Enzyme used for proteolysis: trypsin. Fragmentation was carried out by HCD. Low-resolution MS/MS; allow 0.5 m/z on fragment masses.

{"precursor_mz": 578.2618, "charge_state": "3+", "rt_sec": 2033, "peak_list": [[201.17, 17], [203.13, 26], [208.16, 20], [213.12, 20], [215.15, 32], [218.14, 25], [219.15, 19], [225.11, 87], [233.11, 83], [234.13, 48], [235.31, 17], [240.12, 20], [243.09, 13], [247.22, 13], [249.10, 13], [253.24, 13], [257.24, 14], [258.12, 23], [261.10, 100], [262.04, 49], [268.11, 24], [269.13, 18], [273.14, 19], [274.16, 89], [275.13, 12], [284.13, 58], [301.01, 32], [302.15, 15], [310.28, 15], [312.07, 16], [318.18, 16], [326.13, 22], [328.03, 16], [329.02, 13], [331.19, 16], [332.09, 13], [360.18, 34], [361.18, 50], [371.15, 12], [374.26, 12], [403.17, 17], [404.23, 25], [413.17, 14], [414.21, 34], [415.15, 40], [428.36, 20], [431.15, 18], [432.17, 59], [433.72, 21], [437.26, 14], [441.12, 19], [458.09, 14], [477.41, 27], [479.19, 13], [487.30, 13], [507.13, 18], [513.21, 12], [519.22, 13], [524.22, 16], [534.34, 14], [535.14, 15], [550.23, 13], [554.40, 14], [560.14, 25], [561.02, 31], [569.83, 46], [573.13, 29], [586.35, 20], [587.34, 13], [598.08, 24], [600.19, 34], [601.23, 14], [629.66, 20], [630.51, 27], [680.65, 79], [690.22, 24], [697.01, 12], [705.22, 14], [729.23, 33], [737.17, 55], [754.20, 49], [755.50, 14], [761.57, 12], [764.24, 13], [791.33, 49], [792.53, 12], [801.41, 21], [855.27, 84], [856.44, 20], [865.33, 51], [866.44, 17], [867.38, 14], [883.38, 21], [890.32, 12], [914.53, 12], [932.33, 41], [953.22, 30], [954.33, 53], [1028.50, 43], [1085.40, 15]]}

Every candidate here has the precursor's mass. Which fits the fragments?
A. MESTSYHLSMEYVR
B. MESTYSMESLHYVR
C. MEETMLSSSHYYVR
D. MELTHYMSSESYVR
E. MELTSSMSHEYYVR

Pick E, MELTSSMSHEYYVR. Matched b and y ion counts: 9 for A, 7 for B, 9 for C, 13 for D and 18 for E.

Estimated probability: 99%
What each peak is: a2 233.11, b2 261.10, y2 274.16, b3 374.26, y3 437.26, y7++ 477.41, y9++ 586.35, y4 600.19, y4 iso1 601.23, y10++ 629.66, y11++ 680.65, y5 729.23, y12++ 737.17, y13++ 801.41, y7 953.22